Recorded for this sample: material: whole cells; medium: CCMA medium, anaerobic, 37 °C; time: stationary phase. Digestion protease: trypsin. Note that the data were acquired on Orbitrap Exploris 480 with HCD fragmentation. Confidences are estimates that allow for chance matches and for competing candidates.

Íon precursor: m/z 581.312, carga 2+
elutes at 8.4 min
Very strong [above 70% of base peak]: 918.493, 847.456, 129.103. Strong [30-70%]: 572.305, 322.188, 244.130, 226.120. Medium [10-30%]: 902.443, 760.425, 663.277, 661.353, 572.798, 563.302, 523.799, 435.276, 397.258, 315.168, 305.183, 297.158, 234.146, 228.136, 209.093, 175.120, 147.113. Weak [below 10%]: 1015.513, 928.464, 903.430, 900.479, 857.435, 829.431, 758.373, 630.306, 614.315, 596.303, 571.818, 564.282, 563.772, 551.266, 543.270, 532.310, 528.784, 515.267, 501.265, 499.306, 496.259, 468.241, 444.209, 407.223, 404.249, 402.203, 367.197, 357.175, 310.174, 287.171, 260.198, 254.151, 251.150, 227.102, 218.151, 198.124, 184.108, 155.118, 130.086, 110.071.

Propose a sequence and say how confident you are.
DKASVEQVASK - confident, 99%

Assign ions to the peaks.
147.113 [y(1)]; 234.146 [y(2)]; 305.183 [y(3)]; 404.249 [y(4)]; 532.310 [y(5)]; 661.353 [y(6)]; 760.425 [y(7)]; 847.456 [y(8)]; 918.493 [y(9)]; 523.799 [y(10)++]; 244.130 [b(2)]; 315.168 [b(3)]; 402.203 [b(4)]; 501.265 [b(5)]; 630.306 [b(6)]; 758.373 [b(7)]; 857.435 [b(8)]; 928.464 [b(9)]; 1015.513 [b(10)]; 129.103 [y(1)-H2O]; 130.086 [y(1)-NH3]; 829.431 [y(8)-H2O]; 900.479 [y(9)-H2O]; 226.120 [b(2)-H2O]; 227.102 [b(2)-NH3]; 297.158 [b(3)-H2O]; 287.171 [a(3)]; 572.305 [prec-H2O++]; 572.798 [prec-NH3++]; 228.136 [internal QV]; 357.175 [internal VEQ]; 444.209 [internal SVEQ]

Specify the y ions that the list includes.
y1, y2, y3, y4, y5, y6, y7, y8, y9 and y10.

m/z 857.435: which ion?
The peak at m/z 857.435 belongs to b(8), i.e. the first 8 residues (DKASVEQV), charge 1+.